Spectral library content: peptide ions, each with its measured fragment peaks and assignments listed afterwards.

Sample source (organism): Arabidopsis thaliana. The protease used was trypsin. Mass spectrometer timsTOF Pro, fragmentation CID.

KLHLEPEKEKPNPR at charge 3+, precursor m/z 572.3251
297.675(1%) (y5-NH3++)
362.186(2%)
369.190(3%) (y3-NH3)
379.249(3%) (b3)
380.203(2%)
388.088(1%)
446.637(1%)
459.236(2%)
466.244(2%) (y4-NH3)
483.269(23%) (y4)
484.242(2%)
484.288(2%)
485.218(3%)
486.260(2%)
488.294(4%) (b8++)
490.283(2%) (y8-H2O++)
492.338(2%) (b4)
493.282(3%) (internal LHLE)
499.783(2%)
500.920(2%)
517.947(2%)
552.815(4%) (b9++)
553.307(2%)
561.327(2%)
564.278(2%)
567.010(2%)
582.318(1%)
594.371(2%)
603.318(5%) (y10-H2O++)
603.838(3%)
604.372(3%)
611.371(9%) (y5)
612.329(9%) (y10++)
612.841(2%)
613.841(2%)
617.875(1%)
621.386(8%) (b5)
668.874(6%) (y11++)
700.791(2%)
723.380(3%) (y6-NH3)
731.906(2%)
737.918(5%)
740.392(2%)
740.424(8%) (y6)
756.368(2%)
757.380(2%)
846.436(2%)
847.472(3%) (b7)
868.511(11%) (y7)
930.520(2%)
998.565(2%)
1015.551(2%)
1094.610(22%) (y9)
1094.636(2%)
1144.617(24%)
1232.711(9%) (b10)
1336.739(12%) (y11)
1473.803(46%) (y12)
1473.810(18%)
1586.888(27%) (y13)
1697.913(6%)
1697.947(7%)
1714.985(100%) (precursor)
1718.442(2%)
Match probability: 0.99